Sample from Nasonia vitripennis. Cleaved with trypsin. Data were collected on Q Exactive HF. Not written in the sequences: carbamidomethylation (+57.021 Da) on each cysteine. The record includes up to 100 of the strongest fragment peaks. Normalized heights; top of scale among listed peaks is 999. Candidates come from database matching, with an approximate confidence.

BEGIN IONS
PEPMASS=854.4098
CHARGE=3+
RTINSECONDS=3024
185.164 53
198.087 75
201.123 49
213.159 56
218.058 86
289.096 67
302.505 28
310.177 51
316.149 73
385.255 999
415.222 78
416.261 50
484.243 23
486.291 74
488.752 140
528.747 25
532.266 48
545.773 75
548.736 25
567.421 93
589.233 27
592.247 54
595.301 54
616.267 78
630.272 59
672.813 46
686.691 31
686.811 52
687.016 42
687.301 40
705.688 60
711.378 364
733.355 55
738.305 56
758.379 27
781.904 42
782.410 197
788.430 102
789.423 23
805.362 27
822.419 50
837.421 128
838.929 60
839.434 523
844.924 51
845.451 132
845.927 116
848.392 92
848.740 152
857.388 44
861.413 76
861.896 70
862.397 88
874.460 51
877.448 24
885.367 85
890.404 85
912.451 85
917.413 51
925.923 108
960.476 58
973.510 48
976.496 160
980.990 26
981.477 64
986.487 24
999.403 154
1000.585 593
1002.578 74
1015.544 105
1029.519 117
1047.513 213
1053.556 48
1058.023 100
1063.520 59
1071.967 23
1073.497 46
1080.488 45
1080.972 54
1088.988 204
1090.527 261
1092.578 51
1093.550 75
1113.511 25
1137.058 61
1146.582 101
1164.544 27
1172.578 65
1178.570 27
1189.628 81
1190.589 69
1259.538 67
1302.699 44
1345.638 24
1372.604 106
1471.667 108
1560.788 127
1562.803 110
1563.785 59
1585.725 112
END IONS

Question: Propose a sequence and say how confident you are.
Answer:
1. GCASAGPHFNPYLVNHGAPNDPLR (high)

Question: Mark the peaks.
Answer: 185.164 (int LV-CO), 213.159 (int LV), 218.058 (b2), 289.096 (b3), 385.255 (y3), 488.752 (y9++), 545.773 (y10++), 548.736 (b11++), 595.301 (y11++), 630.272 (b12++), 686.811 (b13++), 711.378 (y6), 738.305 (b8), 758.379 (y21+++), 781.904 (y14++), 782.410 (y7), 822.419 (y8-NH3), 838.929 (y15++), 839.434 (y8), 848.392 (prec-H2O+++), 848.740 (prec-NH3+++), 861.896 (b16++), 862.397 (b16++ isotope), 885.367 (b9), 890.404 (b17++), 912.451 (y16++), 917.413 (b18-NH3++), 925.923 (b18++), 976.496 (y9), 980.990 (y17++), 999.403 (b10), 1029.519 (y18++), 1058.023 (y19++), 1073.497 (y10-NH3), 1080.488 (b21-NH3++), 1088.988 (b21++), 1090.527 (y10), 1093.550 (y20++), 1137.058 (y21++), 1172.578 (y22++), 1189.628 (y11), 1259.538 (b12), 1302.699 (y12), 1372.604 (b13), 1471.667 (b14), 1562.803 (y14), 1585.725 (b15)